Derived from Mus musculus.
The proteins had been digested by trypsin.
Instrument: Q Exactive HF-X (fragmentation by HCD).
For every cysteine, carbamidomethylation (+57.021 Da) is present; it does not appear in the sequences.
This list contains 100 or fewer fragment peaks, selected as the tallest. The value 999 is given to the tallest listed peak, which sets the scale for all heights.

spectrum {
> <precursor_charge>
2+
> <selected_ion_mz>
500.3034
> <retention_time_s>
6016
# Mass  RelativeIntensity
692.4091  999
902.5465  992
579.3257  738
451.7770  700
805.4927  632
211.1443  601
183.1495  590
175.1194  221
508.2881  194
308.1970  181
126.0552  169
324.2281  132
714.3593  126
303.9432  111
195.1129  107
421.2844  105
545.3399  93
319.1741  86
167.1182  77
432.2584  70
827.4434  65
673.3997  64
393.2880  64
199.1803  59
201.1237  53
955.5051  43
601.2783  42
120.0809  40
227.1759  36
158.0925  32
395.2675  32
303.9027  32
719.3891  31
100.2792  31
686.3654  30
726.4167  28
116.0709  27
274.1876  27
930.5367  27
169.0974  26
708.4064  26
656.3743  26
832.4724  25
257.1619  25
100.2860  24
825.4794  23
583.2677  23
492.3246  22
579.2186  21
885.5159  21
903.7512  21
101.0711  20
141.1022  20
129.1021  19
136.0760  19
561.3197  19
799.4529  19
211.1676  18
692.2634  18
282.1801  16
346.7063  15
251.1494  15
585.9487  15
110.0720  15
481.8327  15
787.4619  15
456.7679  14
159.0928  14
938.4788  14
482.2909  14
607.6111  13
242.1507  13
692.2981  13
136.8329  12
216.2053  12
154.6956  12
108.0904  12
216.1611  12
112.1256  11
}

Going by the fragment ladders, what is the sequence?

The precursor sits at m/z 500.3034 with charge 2+, so the neutral mass is 998.592 Da.

From a start of water plus a proton (19.018), the y ions read from the C-terminal end:
y1 175.1194: +156.1016 = R
y2 274.1876: +99.0682 = V
y4 508.2881: +234.1005 = tentatively A + Y, or F + S, or H + P, order unknown
y5 579.3257: +71.0376 = A
y6 692.4091: +113.0834 = L/I
y7 805.4927: +113.0836 = L/I
y8 902.5465: +97.0538 = P
Last y ion to whole peptide (MH+): 97.05 = P

In the b series, reading runs from the N-terminus and begins at a proton (1.007):
b2 195.1129: +194.1056 = a mass that would fit P + P
b3 308.1970: +113.0841 = L/I
b4 421.2844: +113.0874 = L/I
b 726.4167: +305.1323 = a gap, not read here
b 825.4794: +99.0627 = V
Delta (MH+ - H2O - last b): 156.11 = R

Result: PPLLA{234.1005}VR, incomplete where a mass is shown. Any L could be I.

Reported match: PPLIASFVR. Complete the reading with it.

234.1005 = SF (calculated 234.100)
Whole peptide: calculated 998.591 Da, measured 998.592.

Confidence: 99%
Fragment annotation:
ion	m/z
y6	692.4091
y8	902.5465
y5	579.3257
y8++	451.7770
y7	805.4927
int PL	211.1443
int PL-CO	183.1495
y1	175.1194
y4	508.2881
b3	308.1970
int PLI	324.2281
b2	195.1129
b4	421.2844
a2	167.1182
a4	393.2880
int LI-CO	199.1803
F immonium	120.0809
int LI	227.1759
y1-NH3	158.0925
int PLIA	395.2675
b7	726.4167
y2	274.1876
b7-H2O	708.4064
y2-NH3	257.1619
b8	825.4794
y8-NH3	885.5159
y5-H2O	561.3197
y6++	346.7063